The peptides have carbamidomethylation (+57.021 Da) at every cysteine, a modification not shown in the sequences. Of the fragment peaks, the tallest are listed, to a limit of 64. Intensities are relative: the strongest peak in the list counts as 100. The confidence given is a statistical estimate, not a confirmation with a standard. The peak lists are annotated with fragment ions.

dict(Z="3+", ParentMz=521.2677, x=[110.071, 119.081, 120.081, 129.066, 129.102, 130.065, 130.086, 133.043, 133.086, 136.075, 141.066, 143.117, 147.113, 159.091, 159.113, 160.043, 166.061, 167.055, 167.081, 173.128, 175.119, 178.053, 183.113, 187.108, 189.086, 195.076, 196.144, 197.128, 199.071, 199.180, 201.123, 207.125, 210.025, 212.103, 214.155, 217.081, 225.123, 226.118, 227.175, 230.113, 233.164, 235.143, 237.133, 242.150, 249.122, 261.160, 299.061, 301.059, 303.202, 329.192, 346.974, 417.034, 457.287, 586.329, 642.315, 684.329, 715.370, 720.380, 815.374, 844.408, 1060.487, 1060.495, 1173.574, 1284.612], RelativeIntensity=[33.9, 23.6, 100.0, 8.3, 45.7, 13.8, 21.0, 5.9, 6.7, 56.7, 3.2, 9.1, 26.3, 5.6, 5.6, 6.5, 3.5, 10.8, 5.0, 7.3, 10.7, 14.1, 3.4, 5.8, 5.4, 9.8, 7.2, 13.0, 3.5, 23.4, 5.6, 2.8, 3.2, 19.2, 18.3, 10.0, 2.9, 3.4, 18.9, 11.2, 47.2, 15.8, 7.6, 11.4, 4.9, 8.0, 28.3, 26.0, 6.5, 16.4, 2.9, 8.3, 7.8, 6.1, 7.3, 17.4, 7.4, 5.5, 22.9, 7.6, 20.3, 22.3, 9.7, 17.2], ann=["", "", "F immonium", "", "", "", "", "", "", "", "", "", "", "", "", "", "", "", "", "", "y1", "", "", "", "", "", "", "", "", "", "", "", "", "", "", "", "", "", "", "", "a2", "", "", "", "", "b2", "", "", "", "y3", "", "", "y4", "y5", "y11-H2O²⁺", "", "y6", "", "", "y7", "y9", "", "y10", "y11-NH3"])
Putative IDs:
1. FLQISEEEEKGPR 0.99
Mods: none
Chemical formula: C68H108N18O24
Calculated monoisotopic mass: 1560.7784 Da
Precursor mass error: +1.8 ppm
Intensity explained: 29%
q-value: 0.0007
From protein: Prosaposin receptor GPR37 (GPR37, O15354)
Observed mass: 1560.781 Da
Peptide ends: one end was not made by the enzyme
Order taken from the database: F1-L2, S5-E6, G11-P12

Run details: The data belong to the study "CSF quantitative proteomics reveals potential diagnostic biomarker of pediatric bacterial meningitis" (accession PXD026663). Sample from Homo sapiens. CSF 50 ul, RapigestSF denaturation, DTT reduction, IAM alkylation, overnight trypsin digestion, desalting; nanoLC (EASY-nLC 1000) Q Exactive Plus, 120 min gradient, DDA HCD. Conditions of this sample: material: cerebrospinal fluid. Digest: trypsin. Fragments with a clear isotope pattern were recalculated as singly charged ions.